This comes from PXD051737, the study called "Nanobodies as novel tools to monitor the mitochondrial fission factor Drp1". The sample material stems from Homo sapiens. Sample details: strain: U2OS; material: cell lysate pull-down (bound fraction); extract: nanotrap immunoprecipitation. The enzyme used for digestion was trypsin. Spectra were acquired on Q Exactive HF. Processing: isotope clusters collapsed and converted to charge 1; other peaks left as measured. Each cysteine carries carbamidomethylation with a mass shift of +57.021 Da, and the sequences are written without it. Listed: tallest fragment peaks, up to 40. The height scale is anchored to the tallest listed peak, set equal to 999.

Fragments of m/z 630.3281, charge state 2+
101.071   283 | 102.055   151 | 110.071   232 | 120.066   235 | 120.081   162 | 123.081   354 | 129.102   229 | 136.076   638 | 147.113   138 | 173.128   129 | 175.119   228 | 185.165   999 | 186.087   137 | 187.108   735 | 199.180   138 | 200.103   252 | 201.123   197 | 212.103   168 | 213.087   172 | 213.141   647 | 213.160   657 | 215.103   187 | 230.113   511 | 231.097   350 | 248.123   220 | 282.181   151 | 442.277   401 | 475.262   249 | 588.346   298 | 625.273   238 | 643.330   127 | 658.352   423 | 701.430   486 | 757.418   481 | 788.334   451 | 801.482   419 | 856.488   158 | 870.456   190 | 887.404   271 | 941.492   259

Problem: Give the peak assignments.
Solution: 120.066 y1, 248.123 y2, 213.160 b2, 643.330 b6, 870.456 b8, 941.492 b9, 102.055 y1-18, 230.113 y2-18, 231.097 y2-17, 185.165 a2, 101.071 imm. Q

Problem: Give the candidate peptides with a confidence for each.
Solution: VLTAEELNAAQT
Confidence: 0.99

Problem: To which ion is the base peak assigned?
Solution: The peak at m/z 185.165 is a2: the first 2 residues (VL), charge 1+, minus CO.

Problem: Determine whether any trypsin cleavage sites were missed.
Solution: No missed sites.